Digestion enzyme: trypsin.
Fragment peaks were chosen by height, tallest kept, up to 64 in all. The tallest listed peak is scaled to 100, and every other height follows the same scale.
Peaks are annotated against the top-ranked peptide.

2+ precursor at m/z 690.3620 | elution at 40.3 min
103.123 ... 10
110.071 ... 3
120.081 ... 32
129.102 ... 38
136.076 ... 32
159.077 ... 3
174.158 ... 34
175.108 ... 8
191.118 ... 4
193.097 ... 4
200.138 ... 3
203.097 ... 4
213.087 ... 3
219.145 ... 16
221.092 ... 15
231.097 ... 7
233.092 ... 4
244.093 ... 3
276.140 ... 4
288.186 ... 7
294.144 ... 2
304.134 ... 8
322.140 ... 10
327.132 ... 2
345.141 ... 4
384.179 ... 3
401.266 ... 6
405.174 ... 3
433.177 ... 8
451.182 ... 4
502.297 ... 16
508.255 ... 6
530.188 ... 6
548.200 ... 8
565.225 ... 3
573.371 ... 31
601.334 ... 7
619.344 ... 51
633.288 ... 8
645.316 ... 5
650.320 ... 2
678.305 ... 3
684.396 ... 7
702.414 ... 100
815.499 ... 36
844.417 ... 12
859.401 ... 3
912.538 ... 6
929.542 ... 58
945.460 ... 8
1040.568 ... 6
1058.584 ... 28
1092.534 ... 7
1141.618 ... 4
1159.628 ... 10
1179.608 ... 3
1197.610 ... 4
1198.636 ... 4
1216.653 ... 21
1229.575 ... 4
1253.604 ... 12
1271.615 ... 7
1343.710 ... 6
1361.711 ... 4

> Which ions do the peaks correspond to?
m/z 136.076: immonium Y
m/z 159.077: internal-GT
m/z 193.097: a2
m/z 213.087: internal-TE-18
m/z 221.092: b2
m/z 231.097: internal-TE
m/z 244.093: internal-EN
m/z 294.144: a3
m/z 322.140: b3
m/z 327.132: internal-TEN-18
m/z 345.141: internal-TEN
m/z 451.182: b4
m/z 548.200: b5-17
m/z 565.225: b5
m/z 573.371: y5
m/z 678.305: b6
m/z 702.414: y6
m/z 815.499: y7
m/z 929.542: y8
m/z 1040.568: y9-18
m/z 1058.584: y9
m/z 1141.618: y10-18
m/z 1159.628: y10
m/z 1198.636: y11-18
m/z 1216.653: y11

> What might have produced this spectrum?
YGTENIEATILR
Posterior probability: 99%
Competing matches: n/a